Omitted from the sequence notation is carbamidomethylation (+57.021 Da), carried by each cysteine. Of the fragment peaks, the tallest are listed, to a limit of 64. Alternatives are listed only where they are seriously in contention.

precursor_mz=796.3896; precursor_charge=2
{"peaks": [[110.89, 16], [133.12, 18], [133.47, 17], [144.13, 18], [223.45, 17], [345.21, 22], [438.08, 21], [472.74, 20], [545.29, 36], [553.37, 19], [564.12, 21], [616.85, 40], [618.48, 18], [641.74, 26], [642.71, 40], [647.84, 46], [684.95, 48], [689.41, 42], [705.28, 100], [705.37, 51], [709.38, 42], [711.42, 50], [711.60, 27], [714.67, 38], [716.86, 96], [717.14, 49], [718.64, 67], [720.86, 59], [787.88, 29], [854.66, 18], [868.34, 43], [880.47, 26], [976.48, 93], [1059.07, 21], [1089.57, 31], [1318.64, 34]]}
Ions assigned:
y(9)^2 545.29
y(5) 689.41
precursor-17^2 787.88
y(8) 976.48
y(9) 1089.57
y(11) 1318.64
Assignment: SSVNDIGDDWK(me2)ATR
Confidence: very weak
Other candidates: nothing close

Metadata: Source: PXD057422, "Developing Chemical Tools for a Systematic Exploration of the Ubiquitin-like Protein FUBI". This sample is of Homo sapiens origin. Peptides were generated by digestion with trypsin. The instrument was Orbitrap Exploris 480. The peak lists were processed by MaxQuant, which moves fragments of known charge to their 1+ m/z.